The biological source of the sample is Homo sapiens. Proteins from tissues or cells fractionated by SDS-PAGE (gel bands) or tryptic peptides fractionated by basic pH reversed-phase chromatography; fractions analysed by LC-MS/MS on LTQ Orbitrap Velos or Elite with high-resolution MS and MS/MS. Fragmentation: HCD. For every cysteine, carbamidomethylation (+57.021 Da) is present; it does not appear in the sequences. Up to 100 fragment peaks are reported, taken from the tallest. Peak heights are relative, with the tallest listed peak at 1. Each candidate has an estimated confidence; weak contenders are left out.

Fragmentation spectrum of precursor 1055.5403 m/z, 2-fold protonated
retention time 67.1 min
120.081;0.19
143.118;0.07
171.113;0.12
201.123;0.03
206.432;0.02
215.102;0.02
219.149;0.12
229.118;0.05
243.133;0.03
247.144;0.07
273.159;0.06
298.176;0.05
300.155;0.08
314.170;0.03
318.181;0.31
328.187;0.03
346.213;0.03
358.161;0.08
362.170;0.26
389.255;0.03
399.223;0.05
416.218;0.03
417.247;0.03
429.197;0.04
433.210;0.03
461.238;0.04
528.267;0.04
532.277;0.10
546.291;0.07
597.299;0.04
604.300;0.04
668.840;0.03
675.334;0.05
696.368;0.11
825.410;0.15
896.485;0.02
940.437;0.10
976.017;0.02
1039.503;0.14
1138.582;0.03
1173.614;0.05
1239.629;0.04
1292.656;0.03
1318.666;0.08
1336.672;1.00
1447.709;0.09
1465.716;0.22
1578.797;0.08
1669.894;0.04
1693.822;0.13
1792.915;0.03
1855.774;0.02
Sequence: AVFVDLEPTVVDEVRTGTY
Chance of being right: 99%
Other possibilities: -
Elemental formula: C95H148N22O32
Precursor error: +1.4 ppm
Matched intensity: 84%
Cleavages seen: 13 of 18
Assignments: 597.299 [y5+], 696.368 [y6+], 825.410 [y7+], 940.437 [y8+], 1039.503 [y9+], 1138.582 [y10+], 1239.629 [y11+], 1336.672 [y12+], 668.840 [y12++], 1465.716 [y13+], 1578.797 [y14+], 1693.822 [y15+], 171.113 [b2+], 318.181 [b3+], 417.247 [b4+], 532.277 [b5+], 1318.666 [y12-H2O+], 1447.709 [y13-H2O+], 143.118 [a2+], 389.255 [a4+], 201.123 [int TV], 215.102 [int VD], 219.149 [int VF-CO], 229.118 [int DL], 243.133 [int LE], 247.144 [int VF], 298.176 [int PTV], 314.170 [int VVD], 328.187 [int VDL], 346.213 [int VFV], 358.161 [int DLE], 362.170 [int FVD], 461.238 [int VFVD], 120.081 [immonium F]